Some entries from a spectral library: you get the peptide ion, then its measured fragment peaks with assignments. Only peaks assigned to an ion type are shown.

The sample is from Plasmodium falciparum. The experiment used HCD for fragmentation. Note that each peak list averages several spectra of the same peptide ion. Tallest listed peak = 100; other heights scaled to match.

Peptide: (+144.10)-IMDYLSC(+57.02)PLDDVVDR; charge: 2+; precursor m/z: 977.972
136.076, 8 immonium Y / 145.109, 7 intact tag / 158.092, 3 y1-NH3 /
175.119, 7 y1 / 230.198, 2 a1 / 258.193, 3 b1 /
290.146, 1 y2 / 326.171, 2 internal PLD / 389.213, 3 y3 /
441.198, 5 internal PLDD / 488.283, 30 y4 / 504.261, 100 b3 /
586.283, 2 y5-NH3 / 603.309, 31 y5 / 639.330, 15 a4 /
667.325, 33 b4 / 701.309, 1 y6-NH3 / 718.337, 4 y6 /
780.407, 14 b5 / 849.427, 5 b6-H2O / 867.440, 4 b6 /
928.472, 18 y8 / 999.480, 1 a7 / 1027.469, 1 b7 /
1088.498, 3 y9 / 1175.537, 4 y10
Match confidence: confident

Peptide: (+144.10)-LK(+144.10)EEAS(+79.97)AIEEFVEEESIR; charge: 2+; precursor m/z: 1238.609
145.110, 77 intact tag / 175.120, 79 y1 / 183.114, 13 internal SI-H2O /
201.125, 22 internal SI / 217.083, 14 internal ES / 229.120, 14 internal VE /
259.094, 17 internal EE / 375.238, 41 y3 / 402.249, 22 internal K(+144.10)E /
502.397, 19 a2 / 504.281, 33 y4 / 530.394, 41 b2 /
631.442, 14 a3 / 633.325, 38 y5 / 659.439, 56 b3 /
685.880, 33 b10-H3PO4^2 / 759.419, 13 b11-H3PO4^2 / 760.488, 16 a4 /
762.369, 18 y6 / 788.482, 57 b4 / 859.520, 25 b5 /
928.540, 25 b6-H3PO4 / 999.580, 23 b7-H3PO4 / 1008.506, 27 y8 /
1061.037, 17 y17-H3PO4^2 / 1137.549, 17 y9 / 1189.629, 100 precursor-H3PO4^2 /
1266.592, 16 y10 / 1450.717, 15 y12 / 1519.735, 15 y13-H3PO4 /
1590.782, 16 y14-H3PO4
Match confidence: confident

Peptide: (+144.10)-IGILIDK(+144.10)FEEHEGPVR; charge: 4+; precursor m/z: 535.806
110.071, 26 immonium H / 145.109, 19 intact tag / 158.092, 4 y1-NH3 /
175.119, 22 y1 / 230.198, 11 a1 / 249.098, 9 internal EH-H2O /
258.194, 22 b1 / 267.109, 8 internal EH / 315.215, 6 b2 /
347.685, 17 y6^2 / 354.214, 3 y3-NH3 / 371.240, 14 y3 /
388.232, 3 internal DK(+144.10) / 400.305, 17 a3 / 403.202, 8 y7-H2O^2 /
411.235, 8 y4-NH3 / 412.208, 4 y7^2 / 428.262, 100 y4 /
428.299, 33 b3 / 457.910, 13 y10^3 / 513.387, 3 a4 /
521.350, 17 b7^2 / 528.640, 16 b11^3 / 531.303, 13 precursor-H2O^4 /
531.554, 13 precursor-NH3^4 / 539.294, 10 y5-H2O / 541.384, 28 b4 /
549.317, 5 internal K(+144.10)FE / 557.305, 76 y5 / 571.650, 14 b12^3 /
590.661, 8 b13^3 / 594.885, 9 b8^2 / 628.343, 7 y15^3 /
654.468, 6 b5 / 659.406, 30 b9^2 / 664.344, 5 internal DK(+144.10)FE /
678.359, 7 internal K(+144.10)FEE / 686.362, 15 y10^2 / 694.364, 14 y6 /
723.927, 45 b10^2 / 743.875, 11 y11^2 / 769.497, 14 b6 /
800.418, 13 y12^2 / 823.406, 6 y7 / 942.011, 5 y15^2 /
952.449, 3 y8
Match confidence: confident